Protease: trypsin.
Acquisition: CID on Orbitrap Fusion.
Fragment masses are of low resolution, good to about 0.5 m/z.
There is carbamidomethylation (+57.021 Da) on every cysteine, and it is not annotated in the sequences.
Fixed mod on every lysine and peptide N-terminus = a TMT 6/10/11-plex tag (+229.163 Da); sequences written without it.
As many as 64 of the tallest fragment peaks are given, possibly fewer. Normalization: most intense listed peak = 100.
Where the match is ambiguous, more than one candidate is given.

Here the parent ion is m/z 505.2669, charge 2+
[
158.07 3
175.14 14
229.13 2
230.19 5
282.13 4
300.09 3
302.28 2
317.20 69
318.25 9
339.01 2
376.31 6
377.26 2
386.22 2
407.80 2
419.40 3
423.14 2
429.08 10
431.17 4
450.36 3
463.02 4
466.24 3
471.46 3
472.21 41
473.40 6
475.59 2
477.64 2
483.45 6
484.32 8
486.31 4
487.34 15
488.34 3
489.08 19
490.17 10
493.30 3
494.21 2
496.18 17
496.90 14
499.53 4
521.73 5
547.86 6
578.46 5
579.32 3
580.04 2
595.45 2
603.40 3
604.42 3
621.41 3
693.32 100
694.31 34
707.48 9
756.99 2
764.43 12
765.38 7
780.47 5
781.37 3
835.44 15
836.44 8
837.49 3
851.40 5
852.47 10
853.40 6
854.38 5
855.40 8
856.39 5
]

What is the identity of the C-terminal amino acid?
Arginine, i.e. R.

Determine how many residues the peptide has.
The peptide has 7 residues.

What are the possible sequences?
  SNFDAAR | 0.95

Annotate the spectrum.
y1-NH3: 158.07
y1: 175.14
y2-NH3: 229.13
y3 or b1: 317.20
b2: 431.17
precursor-H2O 2+: 496.18
b3: 578.46
y6: 693.32
y6 13C: 694.31
b5: 764.43
b5 13C: 765.38
b6: 835.44
b6 13C: 836.44

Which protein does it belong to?
Neurofibromin (NF1, P21359), residues 1470 to 1476.

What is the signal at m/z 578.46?
The peak at m/z 578.46 belongs to b3, i.e. the first 3 residues (SNF), charge 1+.

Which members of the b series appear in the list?
b2, b3, b5 and b6.